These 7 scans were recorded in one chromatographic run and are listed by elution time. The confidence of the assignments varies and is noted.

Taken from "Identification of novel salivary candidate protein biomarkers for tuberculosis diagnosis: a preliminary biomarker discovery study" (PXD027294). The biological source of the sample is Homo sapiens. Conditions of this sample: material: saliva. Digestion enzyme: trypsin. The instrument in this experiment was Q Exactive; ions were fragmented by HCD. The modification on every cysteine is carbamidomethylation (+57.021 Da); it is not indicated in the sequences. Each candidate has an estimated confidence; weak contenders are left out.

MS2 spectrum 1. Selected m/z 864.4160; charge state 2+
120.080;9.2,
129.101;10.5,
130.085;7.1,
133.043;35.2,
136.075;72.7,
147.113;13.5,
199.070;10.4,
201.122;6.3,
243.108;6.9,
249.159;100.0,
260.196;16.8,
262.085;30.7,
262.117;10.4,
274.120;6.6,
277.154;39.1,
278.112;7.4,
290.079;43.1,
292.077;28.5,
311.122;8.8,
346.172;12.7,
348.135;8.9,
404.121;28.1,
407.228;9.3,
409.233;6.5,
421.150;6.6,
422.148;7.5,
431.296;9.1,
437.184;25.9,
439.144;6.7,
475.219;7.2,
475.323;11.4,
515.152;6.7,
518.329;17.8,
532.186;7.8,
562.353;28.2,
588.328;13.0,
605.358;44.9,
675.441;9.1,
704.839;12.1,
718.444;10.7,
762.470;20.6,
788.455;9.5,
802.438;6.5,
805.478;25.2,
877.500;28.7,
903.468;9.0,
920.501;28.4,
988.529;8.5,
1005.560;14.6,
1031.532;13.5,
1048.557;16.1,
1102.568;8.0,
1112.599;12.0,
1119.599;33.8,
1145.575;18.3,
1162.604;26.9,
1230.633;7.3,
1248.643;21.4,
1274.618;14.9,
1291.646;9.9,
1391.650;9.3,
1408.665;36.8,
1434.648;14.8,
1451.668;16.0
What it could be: {"YICENQDSISSK[Carbamyl]LK": "fairly high"}
Precursor error: -1.2 ppm
Taxon: Homo sapiens
Assignments: 147.113 = y1 | 260.196 = y2 | 431.296 = y3 | 518.329 = y4 | 605.358 = y5 | 718.444 = y6 | 805.478 = y7 | 920.501 = y8 | 1048.557 = y9 | 1162.604 = y10 | 1291.646 = y11 | 1451.668 = y12 | 277.154 = b2 | 437.184 = b3 | 129.101 = y1-H2O | 130.085 = y1-NH3 | 588.328 = y5-NH3 | 788.455 = y7-NH3 | 903.468 = y8-NH3 | 1031.532 = y9-NH3 | 1145.575 = y10-NH3 | 1274.618 = y11-NH3 | 1434.648 = y12-NH3 | 249.159 = a2 | 201.122 = internal SI | 243.108 = internal NQ | 262.085 = internal CE-CO | 274.120 = internal IC | 290.079 = internal CE | 346.172 = internal SSK[Carbamyl] | 404.121 = internal CEN | 133.043 = imm C(cam) | 136.075 = imm Y

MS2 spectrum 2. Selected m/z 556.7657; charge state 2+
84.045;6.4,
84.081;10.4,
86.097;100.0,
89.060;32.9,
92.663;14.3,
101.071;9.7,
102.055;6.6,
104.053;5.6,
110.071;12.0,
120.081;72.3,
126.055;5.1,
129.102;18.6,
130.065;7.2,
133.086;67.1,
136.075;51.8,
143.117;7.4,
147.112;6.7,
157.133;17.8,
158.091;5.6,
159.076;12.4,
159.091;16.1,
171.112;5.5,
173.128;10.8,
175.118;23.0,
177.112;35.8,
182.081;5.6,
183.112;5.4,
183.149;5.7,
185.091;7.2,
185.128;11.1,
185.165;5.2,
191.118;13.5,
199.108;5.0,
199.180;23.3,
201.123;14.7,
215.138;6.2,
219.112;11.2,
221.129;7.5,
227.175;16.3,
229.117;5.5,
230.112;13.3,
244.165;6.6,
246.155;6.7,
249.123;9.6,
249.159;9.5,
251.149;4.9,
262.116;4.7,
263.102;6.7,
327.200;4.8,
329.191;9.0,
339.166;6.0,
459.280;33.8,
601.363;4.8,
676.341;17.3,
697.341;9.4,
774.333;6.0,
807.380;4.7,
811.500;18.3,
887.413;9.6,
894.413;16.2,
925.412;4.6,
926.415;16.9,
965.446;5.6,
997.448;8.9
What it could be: {"FASMGMLEAR": "fairly high"}
Precursor error: +1.3 ppm
Taxon: Homo sapiens
Peptide ends: one end was not made by the enzyme
Assignments: 175.118 = y1 | 246.155 = y2 | 676.341 = y6 | 807.380 = y7 | 894.413 = y8 | 965.446 = y9 | 219.112 = b2 | 158.091 = y1-NH3 | 191.118 = a2 | 84.045 = imm E-H2O | 86.097 = imm L/I | 102.055 = imm E | 104.053 = imm M | 120.081 = imm F

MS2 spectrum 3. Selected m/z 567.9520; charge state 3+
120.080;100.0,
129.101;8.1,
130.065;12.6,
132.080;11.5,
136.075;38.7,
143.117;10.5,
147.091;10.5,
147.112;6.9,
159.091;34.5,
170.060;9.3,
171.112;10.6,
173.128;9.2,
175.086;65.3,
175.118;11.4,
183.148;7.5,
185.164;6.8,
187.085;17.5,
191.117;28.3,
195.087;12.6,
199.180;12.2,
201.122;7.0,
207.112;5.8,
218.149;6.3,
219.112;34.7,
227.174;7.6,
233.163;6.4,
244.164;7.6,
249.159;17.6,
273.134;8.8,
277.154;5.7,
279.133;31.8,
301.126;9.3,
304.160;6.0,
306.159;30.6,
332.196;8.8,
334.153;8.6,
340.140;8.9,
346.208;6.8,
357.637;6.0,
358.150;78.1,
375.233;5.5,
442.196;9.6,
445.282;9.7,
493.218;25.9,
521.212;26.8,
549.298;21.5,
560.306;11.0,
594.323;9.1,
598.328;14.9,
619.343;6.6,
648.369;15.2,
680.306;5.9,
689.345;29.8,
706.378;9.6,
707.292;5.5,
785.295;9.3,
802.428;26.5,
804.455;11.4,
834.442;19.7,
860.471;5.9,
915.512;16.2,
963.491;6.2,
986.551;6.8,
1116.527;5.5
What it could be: {"CMVGHEALPLAFTQK": "low"}
Assignments: 147.112 = y1 | 594.323 = y5 | 804.455 = y7 | 357.637 = b6^2 | 785.295 = b7 | 129.101 = y1-H2O | 120.080 = imm F

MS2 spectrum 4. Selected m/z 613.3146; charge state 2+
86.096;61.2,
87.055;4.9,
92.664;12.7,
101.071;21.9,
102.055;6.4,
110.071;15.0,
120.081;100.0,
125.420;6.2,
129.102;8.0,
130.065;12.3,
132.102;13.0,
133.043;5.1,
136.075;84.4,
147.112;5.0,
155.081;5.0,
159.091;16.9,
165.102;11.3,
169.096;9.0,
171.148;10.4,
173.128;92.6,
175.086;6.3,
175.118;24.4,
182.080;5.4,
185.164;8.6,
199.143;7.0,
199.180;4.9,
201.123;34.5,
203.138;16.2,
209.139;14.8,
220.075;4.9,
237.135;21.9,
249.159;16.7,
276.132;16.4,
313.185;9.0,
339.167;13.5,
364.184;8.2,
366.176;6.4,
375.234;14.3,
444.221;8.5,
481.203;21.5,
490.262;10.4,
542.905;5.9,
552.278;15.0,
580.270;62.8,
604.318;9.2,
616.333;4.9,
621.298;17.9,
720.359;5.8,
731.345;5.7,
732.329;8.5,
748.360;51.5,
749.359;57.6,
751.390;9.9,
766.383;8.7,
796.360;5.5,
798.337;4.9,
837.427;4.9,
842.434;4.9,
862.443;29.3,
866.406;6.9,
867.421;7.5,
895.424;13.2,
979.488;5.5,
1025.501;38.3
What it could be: {"HVEDVPAFQAL": "high"}
Precursor error: +0.6 ppm
Taxon: Homo sapiens
Peptide ends: one end was not made by the enzyme
Assignments: 132.102 = y1 | 203.138 = y2 | 237.135 = b2 | 366.176 = b3 | 481.203 = b4 | 580.270 = b5 | 339.167 = b6^2 | 748.360 = b7 | 895.424 = b8 | 313.185 = y3-H2O | 842.434 = y8-H2O | 209.139 = a2 | 552.278 = a5 | 444.221 = internal PAFQ | 86.096 = imm L/I | 101.071 = imm Q | 102.055 = imm E | 110.071 = imm H | 120.081 = imm F

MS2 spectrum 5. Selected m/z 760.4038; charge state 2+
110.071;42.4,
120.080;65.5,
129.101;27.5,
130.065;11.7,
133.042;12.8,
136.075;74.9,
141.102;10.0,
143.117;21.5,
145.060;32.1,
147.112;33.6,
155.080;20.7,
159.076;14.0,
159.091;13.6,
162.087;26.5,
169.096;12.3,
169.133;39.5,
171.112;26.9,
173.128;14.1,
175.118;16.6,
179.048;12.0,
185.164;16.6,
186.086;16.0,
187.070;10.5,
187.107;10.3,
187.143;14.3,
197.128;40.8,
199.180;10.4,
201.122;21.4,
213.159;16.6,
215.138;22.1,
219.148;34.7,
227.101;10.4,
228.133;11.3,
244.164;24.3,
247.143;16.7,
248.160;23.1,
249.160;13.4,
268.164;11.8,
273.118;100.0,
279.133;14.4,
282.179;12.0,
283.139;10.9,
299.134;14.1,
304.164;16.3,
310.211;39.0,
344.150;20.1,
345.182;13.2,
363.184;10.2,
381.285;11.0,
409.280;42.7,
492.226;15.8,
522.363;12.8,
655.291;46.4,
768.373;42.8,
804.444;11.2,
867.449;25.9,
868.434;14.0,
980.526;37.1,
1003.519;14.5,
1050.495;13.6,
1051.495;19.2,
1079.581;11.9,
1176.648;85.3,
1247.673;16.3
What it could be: unknown

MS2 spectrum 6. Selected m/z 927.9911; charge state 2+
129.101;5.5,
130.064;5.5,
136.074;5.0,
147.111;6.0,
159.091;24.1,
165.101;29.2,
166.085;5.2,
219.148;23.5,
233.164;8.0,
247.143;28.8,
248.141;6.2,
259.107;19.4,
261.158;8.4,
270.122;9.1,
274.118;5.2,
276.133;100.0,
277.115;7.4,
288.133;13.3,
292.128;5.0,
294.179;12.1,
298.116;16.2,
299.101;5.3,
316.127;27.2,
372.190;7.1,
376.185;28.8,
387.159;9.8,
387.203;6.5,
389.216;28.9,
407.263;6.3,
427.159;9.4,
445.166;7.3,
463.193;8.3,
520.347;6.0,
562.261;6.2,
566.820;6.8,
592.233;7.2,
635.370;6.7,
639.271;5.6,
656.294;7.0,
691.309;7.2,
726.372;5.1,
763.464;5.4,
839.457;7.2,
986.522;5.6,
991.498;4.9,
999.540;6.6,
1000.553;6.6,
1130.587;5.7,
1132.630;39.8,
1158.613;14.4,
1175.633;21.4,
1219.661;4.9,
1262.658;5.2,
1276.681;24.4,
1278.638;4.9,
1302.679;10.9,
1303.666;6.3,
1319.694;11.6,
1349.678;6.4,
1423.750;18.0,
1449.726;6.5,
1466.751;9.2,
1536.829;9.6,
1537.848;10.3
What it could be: none found

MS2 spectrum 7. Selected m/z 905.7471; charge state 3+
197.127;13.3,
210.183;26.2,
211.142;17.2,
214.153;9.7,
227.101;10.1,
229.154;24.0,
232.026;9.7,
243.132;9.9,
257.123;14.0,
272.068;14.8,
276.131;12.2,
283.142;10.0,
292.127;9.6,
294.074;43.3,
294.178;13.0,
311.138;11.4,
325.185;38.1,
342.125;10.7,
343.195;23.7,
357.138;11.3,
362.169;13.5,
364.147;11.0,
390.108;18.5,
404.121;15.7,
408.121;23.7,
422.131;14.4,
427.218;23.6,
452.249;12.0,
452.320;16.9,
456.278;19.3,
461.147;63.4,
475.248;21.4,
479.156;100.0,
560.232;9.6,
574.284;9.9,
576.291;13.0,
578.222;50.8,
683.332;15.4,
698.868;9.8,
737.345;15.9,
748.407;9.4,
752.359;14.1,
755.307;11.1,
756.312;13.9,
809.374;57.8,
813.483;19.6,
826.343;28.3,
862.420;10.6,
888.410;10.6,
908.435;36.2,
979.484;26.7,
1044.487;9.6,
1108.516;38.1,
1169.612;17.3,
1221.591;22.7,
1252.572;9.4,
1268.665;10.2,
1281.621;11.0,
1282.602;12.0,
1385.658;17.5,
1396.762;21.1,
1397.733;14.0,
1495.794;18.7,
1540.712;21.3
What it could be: {"LTQLPENGGWNAPITDFYFQQCD at M+1": "low"}
Assignments: 294.074 = y2 | 422.131 = y3 | 343.195 = b3 | 456.278 = b4 | 1281.621 = b12 | 404.121 = y3-H2O | 197.127 = b2-H2O | 325.185 = b3-H2O